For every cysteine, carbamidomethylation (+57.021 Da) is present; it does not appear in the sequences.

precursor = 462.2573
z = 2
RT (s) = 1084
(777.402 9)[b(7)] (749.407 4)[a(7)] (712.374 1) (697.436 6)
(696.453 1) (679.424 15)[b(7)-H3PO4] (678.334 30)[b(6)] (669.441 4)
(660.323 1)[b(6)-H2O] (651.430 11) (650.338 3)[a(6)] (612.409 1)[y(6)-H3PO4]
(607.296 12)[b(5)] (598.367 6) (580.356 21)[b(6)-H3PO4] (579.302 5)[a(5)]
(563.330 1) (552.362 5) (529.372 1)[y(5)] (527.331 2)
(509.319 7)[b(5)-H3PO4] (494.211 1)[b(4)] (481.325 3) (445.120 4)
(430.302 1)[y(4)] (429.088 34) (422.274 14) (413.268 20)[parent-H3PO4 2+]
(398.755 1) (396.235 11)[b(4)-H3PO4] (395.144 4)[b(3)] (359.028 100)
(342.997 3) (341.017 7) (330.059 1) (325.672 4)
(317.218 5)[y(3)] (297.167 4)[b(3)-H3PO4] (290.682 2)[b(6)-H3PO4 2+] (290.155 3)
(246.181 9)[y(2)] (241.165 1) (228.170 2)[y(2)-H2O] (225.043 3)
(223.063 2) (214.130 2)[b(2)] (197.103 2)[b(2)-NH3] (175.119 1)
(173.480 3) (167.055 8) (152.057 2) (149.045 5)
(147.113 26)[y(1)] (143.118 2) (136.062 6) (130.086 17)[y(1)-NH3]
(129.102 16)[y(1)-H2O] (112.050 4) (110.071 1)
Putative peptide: GRT(+79.97)VIAVK [0.99]
Modified residues: phosphorylation on T3
Chemical formula: C37H71N12O13P
Matched intensity: 48%
Backbone bonds with an ion: 6 of 7
Source protein: Large ribosomal subunit protein bL32 (rpmF, A0A9E6ZRM9)
Position in protein: 51-58
Observed mass: 922.500 Da
Residues the ladder does not order: G1-R2

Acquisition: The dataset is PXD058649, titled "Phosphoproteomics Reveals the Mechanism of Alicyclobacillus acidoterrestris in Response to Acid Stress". Species of origin: Alicyclobacillus acidoterrestris. Sample details: material: cells; medium: AAM medium. The peptides come from proteins digested with trypsin. These are HCD spectra acquired on Q Exactive HF.